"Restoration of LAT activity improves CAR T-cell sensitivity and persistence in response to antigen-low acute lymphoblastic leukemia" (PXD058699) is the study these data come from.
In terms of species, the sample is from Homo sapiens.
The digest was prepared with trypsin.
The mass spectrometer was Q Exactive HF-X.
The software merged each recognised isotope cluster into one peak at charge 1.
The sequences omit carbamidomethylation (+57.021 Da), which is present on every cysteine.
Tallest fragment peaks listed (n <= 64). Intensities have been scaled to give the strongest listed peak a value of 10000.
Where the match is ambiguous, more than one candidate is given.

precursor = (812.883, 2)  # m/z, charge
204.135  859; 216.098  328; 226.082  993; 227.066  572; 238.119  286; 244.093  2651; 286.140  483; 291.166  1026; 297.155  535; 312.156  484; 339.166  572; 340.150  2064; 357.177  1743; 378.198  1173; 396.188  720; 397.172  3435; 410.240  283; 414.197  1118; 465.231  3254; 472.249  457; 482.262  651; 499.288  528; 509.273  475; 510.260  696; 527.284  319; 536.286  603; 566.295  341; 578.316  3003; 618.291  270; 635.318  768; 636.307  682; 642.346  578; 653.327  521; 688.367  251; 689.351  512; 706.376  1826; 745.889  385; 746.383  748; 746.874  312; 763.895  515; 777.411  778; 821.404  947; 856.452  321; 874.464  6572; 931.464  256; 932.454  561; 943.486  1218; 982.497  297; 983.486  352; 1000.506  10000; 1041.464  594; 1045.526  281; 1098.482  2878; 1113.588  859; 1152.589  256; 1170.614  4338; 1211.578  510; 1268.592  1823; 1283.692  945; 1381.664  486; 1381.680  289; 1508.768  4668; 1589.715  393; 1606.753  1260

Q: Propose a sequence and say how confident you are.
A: QDLGLGS(ph)PAQLSSSGK
Confidence: almost certain
Alternatives: n/a

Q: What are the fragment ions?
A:
204.14 → y2
216.10 → a2
226.08 → b2-H2O
227.07 → b2-NH3
244.09 → b2
286.14 → int. DLG
291.17 → y3
297.16 → int. PAQ
339.17 → b3-H2O
340.15 → b3-NH3
357.18 → b3
378.20 → y4
396.19 → b4-H2O
397.17 → b4-NH3
410.24 → int. PAQL
414.20 → b4
465.23 → y5
472.25 → y10-H3PO4 2+
499.29 → a5
509.27 → b5-H2O
510.26 → b5-NH3
527.28 → b5
566.30 → b6-H2O
578.32 → y6
653.33 → b7-H3PO4
688.37 → y7-H2O
689.35 → y7-NH3
706.38 → y7
763.90 → precursor-H3PO4 2+
777.41 → y8
856.45 → y9-H2O
874.46 → y9
943.49 → y10-H3PO4
1000.51 → y11-H3PO4
1041.46 → y10
1098.48 → y11
1113.59 → y12-H3PO4
1170.61 → y13-H3PO4
1211.58 → y12
1268.59 → y13
1283.69 → y14-H3PO4
1381.68 → y14